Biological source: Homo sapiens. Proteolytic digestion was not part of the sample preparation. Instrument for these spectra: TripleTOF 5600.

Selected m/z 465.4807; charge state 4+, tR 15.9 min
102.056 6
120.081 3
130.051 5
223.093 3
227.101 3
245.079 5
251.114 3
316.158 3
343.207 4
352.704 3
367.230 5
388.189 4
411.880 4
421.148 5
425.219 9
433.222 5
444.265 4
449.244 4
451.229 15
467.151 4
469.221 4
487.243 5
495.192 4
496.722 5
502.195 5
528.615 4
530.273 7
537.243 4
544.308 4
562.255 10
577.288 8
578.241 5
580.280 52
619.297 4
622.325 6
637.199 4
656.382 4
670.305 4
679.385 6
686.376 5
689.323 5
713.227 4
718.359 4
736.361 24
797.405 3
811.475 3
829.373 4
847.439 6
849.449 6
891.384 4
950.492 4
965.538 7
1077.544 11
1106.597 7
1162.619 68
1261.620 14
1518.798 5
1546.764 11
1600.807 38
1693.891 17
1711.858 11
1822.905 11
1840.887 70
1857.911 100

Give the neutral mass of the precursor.
1857.894 Da, from (m/z − 1.00728) × 4.

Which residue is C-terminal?
E (glutamate).

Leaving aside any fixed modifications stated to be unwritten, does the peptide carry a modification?
No reportable modification.

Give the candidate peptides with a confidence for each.
EEDELHRTLGVERFE 99%

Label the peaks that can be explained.
y3	451.23
y4	580.28
y6	736.36
y7	849.45
y7++	425.22
y8	950.49
y9	1106.60
y10++	622.33
y13	1600.81
y14+++	577.29
b14	1711.86
y1-H2O	130.05
y3-H2O	433.22
y4-H2O	562.26
y6-H2O	718.36
b7-H2O	891.38
b8-H2O++	496.72
b11-H2O	1261.62
b13-H2O	1546.76
a1	102.06
immonium F	120.08